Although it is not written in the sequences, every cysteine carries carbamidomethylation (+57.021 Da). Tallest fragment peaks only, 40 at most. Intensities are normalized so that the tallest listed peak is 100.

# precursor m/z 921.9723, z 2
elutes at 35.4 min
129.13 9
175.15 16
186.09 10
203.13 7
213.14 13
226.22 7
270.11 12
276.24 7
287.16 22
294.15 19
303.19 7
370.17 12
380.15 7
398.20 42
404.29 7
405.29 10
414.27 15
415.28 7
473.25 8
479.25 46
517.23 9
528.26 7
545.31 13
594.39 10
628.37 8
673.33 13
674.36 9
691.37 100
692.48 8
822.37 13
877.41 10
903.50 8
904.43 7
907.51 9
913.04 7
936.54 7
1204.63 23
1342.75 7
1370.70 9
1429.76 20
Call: LGSRPQPAEAYAEAVQR [almost certain]
Chemical formula: C79H127N25O26; Matched intensity: 28%; Cleavages seen: 8 of 16; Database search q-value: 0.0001; Order not shown by the fragments: L1-R4, P5-Q6, P7-A8, A10-Y11, A12-E13, A14-V15
Peaks accounted for:
129.13 9 <n/a>
175.15 16 <y1+>
186.09 10 <n/a>
203.13 7 <n/a>
213.14 13 <n/a>
226.22 7 <n/a>
270.11 12 <n/a>
276.24 7 <n/a>
287.16 22 <n/a>
294.15 19 <n/a>
303.19 7 <y2+>
370.17 12 <n/a>
380.15 7 <n/a>
398.20 42 <n/a>
404.29 7 <b8++>
405.29 10 <n/a>
414.27 15 <b4+>
415.28 7 <n/a>
473.25 8 <y4+>
479.25 46 <n/a>
517.23 9 <n/a>
528.26 7 <n/a>
545.31 13 <y10-H2O++>
594.39 10 <n/a>
628.37 8 <n/a>
673.33 13 <y6+>
674.36 9 <n/a>
691.37 100 <n/a>
692.48 8 <n/a>
822.37 13 <n/a>
877.41 10 <n/a>
903.50 8 <n/a>
904.43 7 <n/a>
907.51 9 <y8+>
913.04 7 <p-H2O++>
936.54 7 <b9+>
1204.63 23 <y11+>
1342.75 7 <a13+>
1370.70 9 <b13+>
1429.76 20 <y13+>

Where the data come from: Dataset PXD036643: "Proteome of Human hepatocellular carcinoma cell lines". The sample was prepared from Homo sapiens. Recorded for this sample: run type: fraction series; strain: HCCLM3; material: cultured cells; health: hepatocellular carcinoma; medium: DMEM with 10% fetal bovine serum; extract: whole-cell lysate tryptic peptides, high-pH reversed-phase fractionated; fraction: 3. Proteins were cut into peptides with trypsin. Fragmentation: HCD; instrument: Q Exactive HF. MS2 resolution: low (0.5 m/z tolerance).